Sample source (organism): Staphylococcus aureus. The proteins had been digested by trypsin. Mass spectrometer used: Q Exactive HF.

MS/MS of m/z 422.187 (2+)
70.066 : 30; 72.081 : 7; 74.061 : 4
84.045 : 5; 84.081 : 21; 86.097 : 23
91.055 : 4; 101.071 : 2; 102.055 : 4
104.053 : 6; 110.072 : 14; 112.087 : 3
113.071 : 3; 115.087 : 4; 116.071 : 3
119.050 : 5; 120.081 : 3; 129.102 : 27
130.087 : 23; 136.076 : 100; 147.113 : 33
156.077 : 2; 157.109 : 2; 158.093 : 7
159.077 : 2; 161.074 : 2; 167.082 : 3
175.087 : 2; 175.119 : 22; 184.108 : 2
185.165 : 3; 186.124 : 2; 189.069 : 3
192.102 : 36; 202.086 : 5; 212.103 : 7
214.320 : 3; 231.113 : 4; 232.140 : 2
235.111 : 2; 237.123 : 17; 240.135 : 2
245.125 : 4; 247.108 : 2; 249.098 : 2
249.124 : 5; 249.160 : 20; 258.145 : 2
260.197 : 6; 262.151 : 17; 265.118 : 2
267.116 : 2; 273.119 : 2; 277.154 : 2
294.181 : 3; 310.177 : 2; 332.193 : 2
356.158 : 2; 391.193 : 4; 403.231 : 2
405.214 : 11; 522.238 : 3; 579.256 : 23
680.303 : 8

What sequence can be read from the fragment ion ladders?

Taking the precursor at m/z 422.187 with its charge of 2+, we get a neutral mass of 842.359 Da.

The y-ion series, read from the C-terminus, with a start of 19.018 (water plus a proton):
y1 175.119: +156.101 = R
y2 262.151: +87.032 = S
y3 391.193: +129.042 = E
y4 522.238: +131.045 = M
y5 579.256: +57.018 = G
y6 680.303: +101.047 = T
From the end of the y ladder to the whole peptide (MH+): 163.06 = Y

Matched peptide: YTGMESR. Calculated mass: 842.359 Da.

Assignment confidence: near certain, 99%
Fragment annotation: 74.06 imm. T | 84.05 imm. E-H2O | 102.06 imm. E | 104.05 imm. M | 112.09 imm. R-NH3 | 136.08 imm. Y | 157.11 y1-H2O | 158.09 y1-NH3 | 175.12 y1 | 237.12 a2 | 245.13 y2-NH3 | 247.11 b2-H2O | 262.15 y2 | 265.12 b2 | 391.19 y3 | 522.24 y4 | 579.26 y5 | 680.30 y6